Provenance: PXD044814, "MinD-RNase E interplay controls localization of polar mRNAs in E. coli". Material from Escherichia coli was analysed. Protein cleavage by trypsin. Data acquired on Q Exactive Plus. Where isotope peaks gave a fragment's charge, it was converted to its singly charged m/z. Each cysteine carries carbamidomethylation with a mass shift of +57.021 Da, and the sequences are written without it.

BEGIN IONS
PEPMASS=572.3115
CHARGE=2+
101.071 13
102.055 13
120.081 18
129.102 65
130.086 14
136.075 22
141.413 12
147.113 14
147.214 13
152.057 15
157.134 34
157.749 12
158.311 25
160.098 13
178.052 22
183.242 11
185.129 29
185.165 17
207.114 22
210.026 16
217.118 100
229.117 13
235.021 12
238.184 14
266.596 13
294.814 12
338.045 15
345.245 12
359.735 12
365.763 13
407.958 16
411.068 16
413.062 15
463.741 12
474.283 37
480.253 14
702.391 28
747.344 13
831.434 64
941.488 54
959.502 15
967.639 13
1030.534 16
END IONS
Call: LAQEEVWIR
Conf.: near certain, 99%
Mods: none; Formula: C52H82N14O15; Mass error: +0.0 ppm; Matched intensity: 34%; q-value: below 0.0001; Protein: ATP-binding protein Uup (uup, P43672); Location: 263-271; Order not shown by the fragments: E5-V6, W7-R9
Peaks accounted for:
y(6): 831.434
y(7)-18: 941.488
y(3): 474.283
a(2): 157.134
b(2): 185.129
y(5): 702.391
y(8): 1030.534
y(7): 959.502
y(7)^2: 480.253
imm(E): 102.055
imm(Q): 101.071